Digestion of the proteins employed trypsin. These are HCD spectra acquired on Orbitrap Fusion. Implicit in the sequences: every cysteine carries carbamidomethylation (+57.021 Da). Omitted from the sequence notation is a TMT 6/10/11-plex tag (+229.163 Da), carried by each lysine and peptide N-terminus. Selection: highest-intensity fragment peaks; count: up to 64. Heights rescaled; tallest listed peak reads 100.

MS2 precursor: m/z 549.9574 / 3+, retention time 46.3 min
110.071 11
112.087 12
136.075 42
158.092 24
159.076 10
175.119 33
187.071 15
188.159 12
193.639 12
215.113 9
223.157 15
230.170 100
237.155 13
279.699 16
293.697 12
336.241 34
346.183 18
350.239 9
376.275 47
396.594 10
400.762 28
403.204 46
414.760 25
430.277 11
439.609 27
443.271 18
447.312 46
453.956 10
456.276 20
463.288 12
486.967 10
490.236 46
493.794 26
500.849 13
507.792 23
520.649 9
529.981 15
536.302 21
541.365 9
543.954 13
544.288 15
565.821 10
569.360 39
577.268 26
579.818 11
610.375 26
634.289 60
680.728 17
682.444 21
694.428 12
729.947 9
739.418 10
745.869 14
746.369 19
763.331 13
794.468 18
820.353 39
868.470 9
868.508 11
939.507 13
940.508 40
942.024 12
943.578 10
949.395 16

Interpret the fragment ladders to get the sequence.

The precursor ion at m/z 549.9574 carries charge 3+, so its neutral mass is 1646.850 Da.

y ladder from the C-terminus, baseline water + proton = 19.018:
y1 175.119: +156.101 = R
y 346.183: +171.064 = a mass that would fit G + N
y 403.204: +57.021 = G
y 490.236: +87.032 = S
y 577.268: +87.032 = S
y 634.289: +57.021 = G
y 763.331: +129.042 = E
y 820.353: +57.022 = G
y 949.395: +129.042 = E
Gap from the last y ion to MH+: 698.46 = an open gap

Reading, N- to C-terminus: <gap 698.46>EGEGSSG<gap 171.064>R (unresolved stretches are given as masses).

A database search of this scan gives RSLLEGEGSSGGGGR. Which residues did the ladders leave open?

(+229.16)-RSLL accounts for the 698.46 gap (calc. 698.464).
GGG accounts for the 171.064 gap (calc. 171.064).
Its calculated mass is 1646.854 Da, and the precursor gives 1646.850.

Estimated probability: 99%
Assignments: 175.119 is y1, 346.183 is y4, 403.204 is y5, 490.236 is y6, 577.268 is y7, 634.289 is y8, 763.331 is y9, 820.353 is y10, 949.395 is y11, 193.639 is b1(2+), 237.155 is b2(2+), 293.697 is b3(2+), 350.239 is b4(2+), 414.760 is b5(2+), 443.271 is b6(2+), 507.792 is b7(2+), 536.302 is b8(2+), 579.818 is b9(2+), 158.092 is y1-NH3, 215.113 is y2-NH3, 456.276 is b2-NH3, 569.360 is b3-NH3, 682.444 is b4-NH3, 868.508 is b6-NH3, 543.954 is p-H2O(3+), 159.076 is internal-EG-CO, 187.071 is internal-EG, 112.087 is immonium R-NH3, 230.170 is cleaved tag, 544.288 is p-H2O(3+) M+1